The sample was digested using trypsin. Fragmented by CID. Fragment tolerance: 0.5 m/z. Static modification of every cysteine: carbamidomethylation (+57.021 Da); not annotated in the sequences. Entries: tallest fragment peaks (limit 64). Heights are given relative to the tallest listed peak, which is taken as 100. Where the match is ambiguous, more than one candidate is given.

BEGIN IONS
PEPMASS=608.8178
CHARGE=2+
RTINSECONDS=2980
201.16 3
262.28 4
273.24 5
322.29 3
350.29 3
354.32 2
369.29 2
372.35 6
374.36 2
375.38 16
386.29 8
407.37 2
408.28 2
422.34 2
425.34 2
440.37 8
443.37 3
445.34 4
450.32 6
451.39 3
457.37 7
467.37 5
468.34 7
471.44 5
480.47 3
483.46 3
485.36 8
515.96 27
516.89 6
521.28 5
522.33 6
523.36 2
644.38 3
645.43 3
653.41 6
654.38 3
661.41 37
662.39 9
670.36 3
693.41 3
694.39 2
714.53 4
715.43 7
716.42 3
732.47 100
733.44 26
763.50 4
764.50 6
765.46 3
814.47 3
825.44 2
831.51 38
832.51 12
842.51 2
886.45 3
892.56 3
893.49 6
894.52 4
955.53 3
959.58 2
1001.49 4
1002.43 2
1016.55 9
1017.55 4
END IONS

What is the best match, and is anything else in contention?
LSGQVANGDISR (prob. 0.99)

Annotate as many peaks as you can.
201.16	b2
262.28	y2
369.29	b4-17
375.38	y3
386.29	b4
457.37	a5
467.37	b5-18
468.34	b5-17
485.36	b5
644.38	y6-17
653.41	b7-17
654.38	b7-17 isotope
661.41	y6
662.39	y6 isotope
670.36	b7
715.43	y7-17
716.42	y7-17 isotope
732.47	y7
733.44	y7 isotope
825.44	b9-17
831.51	y8
832.51	y8 isotope
842.51	b9
955.53	b10
959.58	y9
1016.55	y10
1017.55	y10 isotope

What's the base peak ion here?
m/z 732.47 is labelled y7, which refers to the last 7 residues (ANGDISR), charge 1+.